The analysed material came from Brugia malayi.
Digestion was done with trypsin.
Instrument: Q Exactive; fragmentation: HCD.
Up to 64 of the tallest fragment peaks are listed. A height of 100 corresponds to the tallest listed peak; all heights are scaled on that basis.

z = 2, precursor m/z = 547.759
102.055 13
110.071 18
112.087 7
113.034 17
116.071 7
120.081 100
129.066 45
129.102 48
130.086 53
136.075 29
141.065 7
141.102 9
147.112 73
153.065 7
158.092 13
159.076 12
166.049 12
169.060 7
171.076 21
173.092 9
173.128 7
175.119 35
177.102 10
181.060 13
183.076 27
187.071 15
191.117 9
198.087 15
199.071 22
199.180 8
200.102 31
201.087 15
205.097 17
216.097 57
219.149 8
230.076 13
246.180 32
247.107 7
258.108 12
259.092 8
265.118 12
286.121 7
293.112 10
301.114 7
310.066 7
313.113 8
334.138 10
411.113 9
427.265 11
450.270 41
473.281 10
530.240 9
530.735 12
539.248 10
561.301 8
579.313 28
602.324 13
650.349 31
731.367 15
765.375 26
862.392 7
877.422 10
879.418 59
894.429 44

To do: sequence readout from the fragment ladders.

The precursor m/z of 547.759 at charge 2+ translates to a neutral mass of 1093.503 Da.

y ladder, starting at 19.018 for water plus a proton, read from the C-terminus:
y1 147.112: +128.094 = K
y2 246.180: +99.068 = V
y4 450.270: +204.090 = perhaps F + G (order unknown)
y5 579.313: +129.043 = E
y6 650.349: +71.036 = A
y7 765.375: +115.026 = D
y8 879.418: +114.043 = N
What is left from the last y ion to MH+: 215.09 = perhaps N + T, or Q + S (order unknown)

That gives (215.09 Da)NDAE(204.090 Da)VK; these steps do not settle the rest.

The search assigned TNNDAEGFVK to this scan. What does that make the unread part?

The gap of 215.09 is TN, calculated 215.091.
The gap of 204.090 is GF, calculated 204.090.
The peptide's calculated mass is 1093.504 Da.

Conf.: near certain, 99%
Peaks accounted for: {"102.055": "imm. E", "120.081": "imm. F", "129.102": "y1-H2O+", "130.086": "y1-NH3+", "147.112": "y1+", "159.076": "DA-CO internal", "173.092": "AE-CO internal", "177.102": "GF-CO internal", "183.076": "AE-H2O internal", "187.071": "DA internal", "198.087": "b2-H2O+", "199.071": "b2-NH3+", "201.087": "AE internal", "205.097": "GF internal", "216.097": "b2+", "230.076": "ND internal", "246.180": "y2+", "258.108": "AEG internal", "301.114": "NDA internal", "313.113": "b3-NH3+", "334.138": "EGF internal", "450.270": "y4+", "539.248": "precursor-NH3++", "561.301": "y5-H2O+", "579.313": "y5+", "650.349": "y6+", "765.375": "y7+", "862.392": "y8-NH3+", "879.418": "y8+"}